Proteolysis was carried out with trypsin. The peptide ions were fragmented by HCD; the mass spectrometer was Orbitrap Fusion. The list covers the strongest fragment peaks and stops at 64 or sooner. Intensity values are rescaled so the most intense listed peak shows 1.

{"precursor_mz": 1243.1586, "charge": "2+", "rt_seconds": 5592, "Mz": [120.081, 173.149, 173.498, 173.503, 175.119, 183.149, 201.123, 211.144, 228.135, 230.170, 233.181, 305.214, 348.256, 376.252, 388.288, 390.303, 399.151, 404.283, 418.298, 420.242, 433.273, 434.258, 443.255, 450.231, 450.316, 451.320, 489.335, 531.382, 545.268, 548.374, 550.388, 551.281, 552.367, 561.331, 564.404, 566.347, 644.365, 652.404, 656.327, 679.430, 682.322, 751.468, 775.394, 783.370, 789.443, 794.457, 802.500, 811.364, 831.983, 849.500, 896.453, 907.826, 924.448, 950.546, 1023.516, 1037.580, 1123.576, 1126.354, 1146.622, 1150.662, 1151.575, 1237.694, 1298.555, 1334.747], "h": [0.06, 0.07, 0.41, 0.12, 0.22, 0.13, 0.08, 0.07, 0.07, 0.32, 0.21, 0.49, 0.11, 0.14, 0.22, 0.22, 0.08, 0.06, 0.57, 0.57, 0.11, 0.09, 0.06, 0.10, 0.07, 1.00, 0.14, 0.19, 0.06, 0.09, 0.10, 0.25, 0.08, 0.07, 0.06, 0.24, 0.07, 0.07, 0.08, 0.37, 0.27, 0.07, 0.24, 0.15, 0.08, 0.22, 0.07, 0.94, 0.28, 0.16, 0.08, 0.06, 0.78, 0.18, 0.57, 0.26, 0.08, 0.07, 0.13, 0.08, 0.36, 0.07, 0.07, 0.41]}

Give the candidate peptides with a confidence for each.
[TMTpro]-DMMELVQPSISGVDLDK[TMTpro]
Conf.: 99%

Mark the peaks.
y1 at 451.320, b4 at 811.364, b5 at 924.448, b6 at 1023.516, b1 at 420.242, intact tag at 305.214, y10 at 1334.747, y3 at 679.430, b7 at 1151.575, b3 at 682.322, y7 at 1037.580, b2 at 551.281, y2 at 566.347, y4 at 794.457, y6 at 950.546, a4 at 783.370, y8 at 1150.662, a7 at 1123.576, a5 at 896.453, internal SI at 201.123, y9 at 1237.694, internal VQ at 228.135